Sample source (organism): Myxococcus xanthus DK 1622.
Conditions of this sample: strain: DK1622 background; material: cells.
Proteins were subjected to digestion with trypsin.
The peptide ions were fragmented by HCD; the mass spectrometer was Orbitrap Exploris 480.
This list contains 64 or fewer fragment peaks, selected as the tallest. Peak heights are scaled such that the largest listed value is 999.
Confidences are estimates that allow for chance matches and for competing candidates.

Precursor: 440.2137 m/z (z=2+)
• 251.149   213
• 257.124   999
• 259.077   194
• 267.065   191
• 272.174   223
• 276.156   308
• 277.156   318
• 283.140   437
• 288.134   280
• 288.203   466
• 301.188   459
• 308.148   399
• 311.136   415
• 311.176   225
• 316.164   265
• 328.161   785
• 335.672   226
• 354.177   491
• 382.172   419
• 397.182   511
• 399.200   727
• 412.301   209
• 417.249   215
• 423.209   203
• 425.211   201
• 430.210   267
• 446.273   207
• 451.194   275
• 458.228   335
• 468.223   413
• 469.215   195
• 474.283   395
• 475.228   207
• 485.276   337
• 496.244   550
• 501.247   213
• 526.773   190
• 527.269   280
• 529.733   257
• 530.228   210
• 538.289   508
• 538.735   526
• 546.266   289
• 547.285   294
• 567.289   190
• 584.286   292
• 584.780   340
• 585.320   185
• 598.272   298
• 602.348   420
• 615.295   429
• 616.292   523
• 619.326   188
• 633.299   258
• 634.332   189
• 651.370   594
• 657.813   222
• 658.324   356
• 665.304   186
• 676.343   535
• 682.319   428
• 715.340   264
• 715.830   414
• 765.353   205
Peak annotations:
b3: 257.124
b4: 328.161
b5: 399.200
b6: 546.266
b7: 633.299
b4-NH3: 311.136
b5-NH3: 382.172
b8-NH3: 715.340
Matches:
1. AANAAFSVE	probable
Molecular formula: C38H58N10O14 | Theoretical neutral mass: 878.4134 Da | Share of listed intensity explained: 19% | Backbone bonds with an ion: 5 of 8 | Protein: Biotin/lipoic acid binding domain protein (MXAN_1110, Q1DDA3) | Protein positions: 90-98 | Species: Myxococcus xanthus | Precursor neutral mass: 878.413 Da | Peptide ends: one end was not made by the enzyme